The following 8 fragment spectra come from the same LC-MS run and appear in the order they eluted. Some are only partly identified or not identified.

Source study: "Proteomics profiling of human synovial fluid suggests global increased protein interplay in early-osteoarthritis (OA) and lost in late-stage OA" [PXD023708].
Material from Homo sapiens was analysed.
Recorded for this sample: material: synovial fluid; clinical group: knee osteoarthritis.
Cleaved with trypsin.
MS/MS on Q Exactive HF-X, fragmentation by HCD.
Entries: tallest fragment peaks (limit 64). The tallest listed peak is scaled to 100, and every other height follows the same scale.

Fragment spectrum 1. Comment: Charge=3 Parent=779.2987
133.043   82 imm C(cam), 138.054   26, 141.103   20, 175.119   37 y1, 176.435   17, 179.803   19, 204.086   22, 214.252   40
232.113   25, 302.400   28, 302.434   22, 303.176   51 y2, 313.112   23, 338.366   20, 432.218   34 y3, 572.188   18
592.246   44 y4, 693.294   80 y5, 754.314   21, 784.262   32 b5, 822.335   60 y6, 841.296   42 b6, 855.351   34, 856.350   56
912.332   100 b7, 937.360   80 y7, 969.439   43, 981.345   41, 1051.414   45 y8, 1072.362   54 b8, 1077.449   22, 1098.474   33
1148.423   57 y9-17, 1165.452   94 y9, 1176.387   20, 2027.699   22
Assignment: (+57.02)-KC(+57.02)C(+57.02)YDGAC(+57.02)VNNDETC(+57.02)EQR (prob. 0.40); alternatively K(+57.02)C(+57.02)C(+57.02)YDGAC(+57.02)VNNDETC(+57.02)EQR (prob. 0.30); alternatively anything else (prob. 0.30)

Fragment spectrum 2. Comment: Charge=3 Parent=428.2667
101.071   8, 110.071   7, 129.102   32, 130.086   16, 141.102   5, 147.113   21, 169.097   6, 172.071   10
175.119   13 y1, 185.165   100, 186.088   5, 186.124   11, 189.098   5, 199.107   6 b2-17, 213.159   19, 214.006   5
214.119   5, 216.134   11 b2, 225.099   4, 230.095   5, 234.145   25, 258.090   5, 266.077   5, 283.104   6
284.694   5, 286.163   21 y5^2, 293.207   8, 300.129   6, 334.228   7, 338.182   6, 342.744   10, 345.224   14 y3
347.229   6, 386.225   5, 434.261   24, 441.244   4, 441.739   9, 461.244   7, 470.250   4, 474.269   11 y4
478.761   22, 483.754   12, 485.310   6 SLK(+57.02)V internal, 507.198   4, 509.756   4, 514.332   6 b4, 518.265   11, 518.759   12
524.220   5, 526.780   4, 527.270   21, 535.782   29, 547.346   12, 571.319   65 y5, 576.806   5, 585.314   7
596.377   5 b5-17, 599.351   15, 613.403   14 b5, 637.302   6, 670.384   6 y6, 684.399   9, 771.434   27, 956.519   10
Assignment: KSLK(+57.02)VVPEGIR (prob. 0.70); alternatively anything else (prob. 0.30)

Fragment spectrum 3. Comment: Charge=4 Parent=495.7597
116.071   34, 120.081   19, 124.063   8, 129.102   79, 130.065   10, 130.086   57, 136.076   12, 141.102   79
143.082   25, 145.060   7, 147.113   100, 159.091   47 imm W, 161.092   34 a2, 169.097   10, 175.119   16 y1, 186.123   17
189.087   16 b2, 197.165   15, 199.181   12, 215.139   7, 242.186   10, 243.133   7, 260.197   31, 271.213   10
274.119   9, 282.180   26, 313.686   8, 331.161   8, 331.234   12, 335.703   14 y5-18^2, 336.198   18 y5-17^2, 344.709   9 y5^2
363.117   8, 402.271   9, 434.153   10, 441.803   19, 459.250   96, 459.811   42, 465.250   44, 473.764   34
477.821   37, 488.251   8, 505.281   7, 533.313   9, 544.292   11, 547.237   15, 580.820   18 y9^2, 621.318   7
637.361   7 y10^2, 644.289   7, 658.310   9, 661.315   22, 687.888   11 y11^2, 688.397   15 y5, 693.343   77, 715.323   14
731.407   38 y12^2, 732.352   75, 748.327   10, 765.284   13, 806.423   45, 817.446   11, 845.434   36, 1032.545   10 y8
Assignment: STGSWSTLKTQDQK(+57.02)TVR (prob. 0.70); alternatively anything else (prob. 0.30)

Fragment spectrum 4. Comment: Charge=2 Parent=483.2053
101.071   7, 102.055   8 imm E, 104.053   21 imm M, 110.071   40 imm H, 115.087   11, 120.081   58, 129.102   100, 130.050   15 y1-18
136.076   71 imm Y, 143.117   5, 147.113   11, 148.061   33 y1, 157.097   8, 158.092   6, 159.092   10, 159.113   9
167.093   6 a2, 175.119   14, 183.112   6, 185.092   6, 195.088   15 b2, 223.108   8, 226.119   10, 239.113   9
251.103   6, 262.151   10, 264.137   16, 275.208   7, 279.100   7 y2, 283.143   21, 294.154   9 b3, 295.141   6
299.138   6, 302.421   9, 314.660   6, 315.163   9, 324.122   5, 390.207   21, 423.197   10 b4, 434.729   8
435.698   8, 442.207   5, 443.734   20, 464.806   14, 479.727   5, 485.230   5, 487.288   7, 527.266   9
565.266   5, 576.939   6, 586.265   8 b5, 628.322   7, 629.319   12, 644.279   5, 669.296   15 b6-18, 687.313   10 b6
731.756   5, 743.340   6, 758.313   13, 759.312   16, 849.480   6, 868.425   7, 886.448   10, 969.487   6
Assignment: GHVEYTME (prob. 0.99)
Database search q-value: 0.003

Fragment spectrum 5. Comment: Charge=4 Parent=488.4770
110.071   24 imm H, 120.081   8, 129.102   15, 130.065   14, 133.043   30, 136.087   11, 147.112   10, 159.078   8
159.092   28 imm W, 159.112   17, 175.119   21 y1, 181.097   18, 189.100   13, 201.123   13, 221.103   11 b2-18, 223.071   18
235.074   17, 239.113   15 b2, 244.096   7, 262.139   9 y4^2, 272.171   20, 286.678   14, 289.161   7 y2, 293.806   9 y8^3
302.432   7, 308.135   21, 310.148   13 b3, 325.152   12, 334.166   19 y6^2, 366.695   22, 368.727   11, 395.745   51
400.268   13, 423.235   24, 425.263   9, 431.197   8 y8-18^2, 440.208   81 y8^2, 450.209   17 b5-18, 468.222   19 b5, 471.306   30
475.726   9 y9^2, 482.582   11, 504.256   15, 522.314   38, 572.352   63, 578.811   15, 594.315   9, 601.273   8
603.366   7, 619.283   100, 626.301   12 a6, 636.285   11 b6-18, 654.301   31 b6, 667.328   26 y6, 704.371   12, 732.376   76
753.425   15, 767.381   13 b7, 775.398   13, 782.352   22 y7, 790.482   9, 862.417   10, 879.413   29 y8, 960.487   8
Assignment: HTASAWLM(+15.99)SAPN(+0.98)SGPHNR (prob. 0.99)
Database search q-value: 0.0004; Organism: Homo sapiens

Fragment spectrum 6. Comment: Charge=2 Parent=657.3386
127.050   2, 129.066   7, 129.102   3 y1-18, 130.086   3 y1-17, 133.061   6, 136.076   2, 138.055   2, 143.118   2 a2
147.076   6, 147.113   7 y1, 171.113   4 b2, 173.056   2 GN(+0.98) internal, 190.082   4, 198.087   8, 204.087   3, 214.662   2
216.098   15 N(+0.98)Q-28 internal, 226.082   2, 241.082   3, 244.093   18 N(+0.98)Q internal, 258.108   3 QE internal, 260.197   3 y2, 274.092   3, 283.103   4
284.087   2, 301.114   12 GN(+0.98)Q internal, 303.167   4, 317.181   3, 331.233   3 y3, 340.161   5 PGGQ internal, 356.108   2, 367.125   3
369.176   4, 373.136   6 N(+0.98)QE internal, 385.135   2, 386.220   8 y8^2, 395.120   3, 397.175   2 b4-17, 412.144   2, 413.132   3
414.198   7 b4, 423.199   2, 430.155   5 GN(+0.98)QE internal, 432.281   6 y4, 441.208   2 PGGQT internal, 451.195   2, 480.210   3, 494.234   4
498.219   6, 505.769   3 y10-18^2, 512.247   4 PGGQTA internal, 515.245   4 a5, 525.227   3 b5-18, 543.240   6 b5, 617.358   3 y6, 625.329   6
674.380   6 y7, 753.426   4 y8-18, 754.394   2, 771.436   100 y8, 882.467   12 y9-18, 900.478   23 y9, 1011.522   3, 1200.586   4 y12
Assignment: LGN(+0.98)QEPGGQTALK (prob. 0.85); alternatively LGNQ(+0.98)EPGGQTALK (prob. 0.10)
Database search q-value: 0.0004; Organism: Homo sapiens

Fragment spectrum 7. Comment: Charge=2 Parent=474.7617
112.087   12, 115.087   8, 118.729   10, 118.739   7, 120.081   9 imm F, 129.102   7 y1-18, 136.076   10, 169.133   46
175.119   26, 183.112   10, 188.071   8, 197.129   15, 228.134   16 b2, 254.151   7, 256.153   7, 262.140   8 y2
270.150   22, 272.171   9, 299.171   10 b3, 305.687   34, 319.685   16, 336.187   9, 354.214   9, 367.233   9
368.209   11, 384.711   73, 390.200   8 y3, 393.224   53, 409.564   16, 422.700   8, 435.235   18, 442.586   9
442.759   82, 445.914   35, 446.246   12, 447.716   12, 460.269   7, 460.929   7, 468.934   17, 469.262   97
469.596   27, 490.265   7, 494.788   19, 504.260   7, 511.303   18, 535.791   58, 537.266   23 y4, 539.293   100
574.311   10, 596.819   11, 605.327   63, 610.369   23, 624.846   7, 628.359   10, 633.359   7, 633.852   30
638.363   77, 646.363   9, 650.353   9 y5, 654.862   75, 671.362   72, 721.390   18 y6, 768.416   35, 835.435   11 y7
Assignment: LNALFQDK (prob. 0.85); alternatively anything else (prob. 0.15)
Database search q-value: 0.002; Organism: Homo sapiens

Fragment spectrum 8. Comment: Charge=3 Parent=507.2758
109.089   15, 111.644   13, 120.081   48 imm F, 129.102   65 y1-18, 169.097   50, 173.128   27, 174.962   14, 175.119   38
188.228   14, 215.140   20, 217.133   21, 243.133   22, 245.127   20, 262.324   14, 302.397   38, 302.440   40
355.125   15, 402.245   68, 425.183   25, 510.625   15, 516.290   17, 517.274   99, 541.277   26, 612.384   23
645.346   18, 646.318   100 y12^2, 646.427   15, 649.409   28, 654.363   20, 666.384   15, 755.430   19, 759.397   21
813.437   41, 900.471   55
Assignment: KVIDEQAFLSPGSK as its M+1 isotope (prob. 0.45); alternatively anything else (prob. 0.55)